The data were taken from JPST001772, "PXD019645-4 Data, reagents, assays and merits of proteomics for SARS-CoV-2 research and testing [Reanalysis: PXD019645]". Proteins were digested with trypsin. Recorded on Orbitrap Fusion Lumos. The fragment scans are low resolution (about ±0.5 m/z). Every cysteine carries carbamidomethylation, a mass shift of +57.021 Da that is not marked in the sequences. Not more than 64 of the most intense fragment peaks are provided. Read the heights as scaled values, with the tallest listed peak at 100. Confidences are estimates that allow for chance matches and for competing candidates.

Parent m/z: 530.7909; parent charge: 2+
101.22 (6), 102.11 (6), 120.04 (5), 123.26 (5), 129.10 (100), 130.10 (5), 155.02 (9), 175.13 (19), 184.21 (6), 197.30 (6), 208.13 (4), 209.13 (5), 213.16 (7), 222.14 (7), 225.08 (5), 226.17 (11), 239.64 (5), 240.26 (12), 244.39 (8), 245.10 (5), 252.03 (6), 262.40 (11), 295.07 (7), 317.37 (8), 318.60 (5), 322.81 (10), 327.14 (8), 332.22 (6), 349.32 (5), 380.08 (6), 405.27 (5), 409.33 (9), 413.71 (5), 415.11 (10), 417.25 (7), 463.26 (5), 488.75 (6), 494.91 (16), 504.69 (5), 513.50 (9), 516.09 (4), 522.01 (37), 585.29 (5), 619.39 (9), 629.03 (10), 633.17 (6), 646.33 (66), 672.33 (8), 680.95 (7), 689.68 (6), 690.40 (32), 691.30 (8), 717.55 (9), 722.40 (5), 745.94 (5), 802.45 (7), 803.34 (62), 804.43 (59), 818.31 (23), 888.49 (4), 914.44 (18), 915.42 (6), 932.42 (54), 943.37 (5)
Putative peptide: KNTAPSLSSR (prob. 0.99)
Modified residues: none; Molecular formula: C43H77N15O16; Monoisotopic mass: 1059.5673 Da; Share of listed intensity explained: 35%; Cleavages seen: 7 of 9; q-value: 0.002
Peak annotations: 646.33 [y_6], 932.42 [y_9], 522.01 [precursor-H2O++], 818.31 [y_8], 175.13 [y_1], 914.44 [y_9-H2O], 262.40 [y_2], 226.17 [b_2-NH3], 415.11 [b_4], 717.55 [y_7], 327.14 [b_3-NH3], 101.22 [a_1], 332.22 [y_3-NH3], 245.10 [y_2-NH3], 225.08 [b_2-H2O], 349.32 [y_3]